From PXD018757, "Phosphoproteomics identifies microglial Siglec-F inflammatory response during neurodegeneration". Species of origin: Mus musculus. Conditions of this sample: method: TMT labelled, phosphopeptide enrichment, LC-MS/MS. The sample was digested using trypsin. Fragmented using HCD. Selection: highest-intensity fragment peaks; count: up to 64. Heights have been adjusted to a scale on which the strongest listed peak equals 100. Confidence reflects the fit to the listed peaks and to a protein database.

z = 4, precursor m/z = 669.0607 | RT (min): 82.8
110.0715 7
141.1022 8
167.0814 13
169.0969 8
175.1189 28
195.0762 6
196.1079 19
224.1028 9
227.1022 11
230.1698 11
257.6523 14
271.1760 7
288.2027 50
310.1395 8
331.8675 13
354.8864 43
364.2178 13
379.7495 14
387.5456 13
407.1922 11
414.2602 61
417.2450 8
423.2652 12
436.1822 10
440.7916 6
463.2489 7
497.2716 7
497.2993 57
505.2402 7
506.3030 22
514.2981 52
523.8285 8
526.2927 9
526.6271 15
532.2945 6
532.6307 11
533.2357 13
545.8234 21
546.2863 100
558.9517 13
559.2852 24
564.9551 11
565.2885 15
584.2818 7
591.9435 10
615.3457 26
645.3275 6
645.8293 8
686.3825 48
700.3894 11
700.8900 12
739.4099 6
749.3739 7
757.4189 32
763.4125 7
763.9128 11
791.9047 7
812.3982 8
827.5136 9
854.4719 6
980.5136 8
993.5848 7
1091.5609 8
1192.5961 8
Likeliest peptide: (+229.16)-GNK(+229.16)S(+79.97)PS(+79.97)PPPDGS(+79.97)PAATPEIR
Estimated confidence: confident
PTMs: a TMT 6/10/11-plex tag on the N-terminus, a TMT 6/10/11-plex tag on K3, phosphorylation on S4, phosphorylation on S6 and phosphorylation on S12 | Calculated mass: 2672.2055 Da | Share of listed intensity explained: 55% | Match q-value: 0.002 | Source protein: Myc box-dependent-interacting protein 1 (Bin1, O08539) | Taxon: Mus musculus
Interpreted peaks:
ion	m/z
int PA-CO	141.1022
int PA	169.0969
y1	175.1189
int PE	227.1022
whole tag	230.1698
y4 2+	257.6523
y2-NH3	271.1760
y2	288.2027
int PPD	310.1395
b3 2+	379.7495
int PPPD	407.1922
b4-H3PO4 2+	414.2602
y3	417.2450
b4 2+	463.2489
y4-NH3	497.2716
y4	514.2981
b6-H3PO4 2+	546.2863
y5	615.3457
y13-H3PO4 2+	645.3275
y13-H3PO4 2+ M+1	645.8293
y6	686.3825
y7-H2O	739.4099
b10-H3PO4 2+	749.3739
y7	757.4189
b4-H3PO4	827.5136
y8	854.4719
y10-H3PO4	980.5136
b6-H3PO4	1091.5609
y12-H3PO4	1192.5961